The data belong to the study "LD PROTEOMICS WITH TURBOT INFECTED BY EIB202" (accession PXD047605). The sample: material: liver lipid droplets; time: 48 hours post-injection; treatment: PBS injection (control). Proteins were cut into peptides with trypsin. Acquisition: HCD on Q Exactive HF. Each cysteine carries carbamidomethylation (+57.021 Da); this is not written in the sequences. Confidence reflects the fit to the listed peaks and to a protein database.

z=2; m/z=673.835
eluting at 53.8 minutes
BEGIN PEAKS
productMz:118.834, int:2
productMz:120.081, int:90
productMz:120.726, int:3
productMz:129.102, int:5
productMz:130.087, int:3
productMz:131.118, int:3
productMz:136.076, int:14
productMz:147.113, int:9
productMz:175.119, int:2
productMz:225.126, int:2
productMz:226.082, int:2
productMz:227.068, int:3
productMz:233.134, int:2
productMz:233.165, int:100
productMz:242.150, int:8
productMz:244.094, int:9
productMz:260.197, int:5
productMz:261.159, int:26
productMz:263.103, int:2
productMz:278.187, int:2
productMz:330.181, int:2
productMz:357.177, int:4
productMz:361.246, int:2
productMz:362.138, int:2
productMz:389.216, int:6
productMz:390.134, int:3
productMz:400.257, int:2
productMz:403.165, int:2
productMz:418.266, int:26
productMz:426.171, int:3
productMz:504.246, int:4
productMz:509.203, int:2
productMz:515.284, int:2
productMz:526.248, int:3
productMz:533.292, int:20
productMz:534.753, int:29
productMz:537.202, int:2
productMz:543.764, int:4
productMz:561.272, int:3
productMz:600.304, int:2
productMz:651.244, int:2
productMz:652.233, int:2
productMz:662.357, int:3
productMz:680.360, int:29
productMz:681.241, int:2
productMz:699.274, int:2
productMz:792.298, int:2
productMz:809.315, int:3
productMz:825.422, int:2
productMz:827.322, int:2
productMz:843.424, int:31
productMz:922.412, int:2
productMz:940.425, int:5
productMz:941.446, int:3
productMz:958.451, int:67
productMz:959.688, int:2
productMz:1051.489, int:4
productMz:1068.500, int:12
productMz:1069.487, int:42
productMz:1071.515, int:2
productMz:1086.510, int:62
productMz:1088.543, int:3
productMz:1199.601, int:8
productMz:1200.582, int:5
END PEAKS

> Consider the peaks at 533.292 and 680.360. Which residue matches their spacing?
Here the gap is 147.068, a match for phenylalanine (F) with its residue mass of 147.068.

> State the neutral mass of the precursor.
1345.655 Da. Working: subtract the proton mass 1.00728 from the m/z, then multiply by 2.

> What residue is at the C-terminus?
K, lysine.

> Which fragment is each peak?
- 120.081: imm(F)
- 129.102: y1-H2O
- 130.087: y1-NH3
- 136.076: imm(Y)
- 147.113: y1
- 233.165: a2
- 242.150: int LQ
- 244.094: int QD
- 260.197: y2
- 261.159: b2
- 263.103: int FD
- 357.177: int LQD
- 361.246: y3
- 389.216: b3
- 400.257: y4-H2O
- 418.266: y4
- 504.246: b4
- 515.284: y5-H2O
- 533.292: y5
- 534.753: y9-H2O(2+)
- 543.764: y9(2+)
- 600.304: y10(2+)
- 662.357: y6-H2O
- 680.360: y6
- 825.422: y7-H2O
- 843.424: y7
- 958.451: y8
- 1068.500: y9-H2O
- 1069.487: y9-NH3
- 1086.510: y9
- 1199.601: y10

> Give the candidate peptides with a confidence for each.
FLQDYFDGTLK [very high]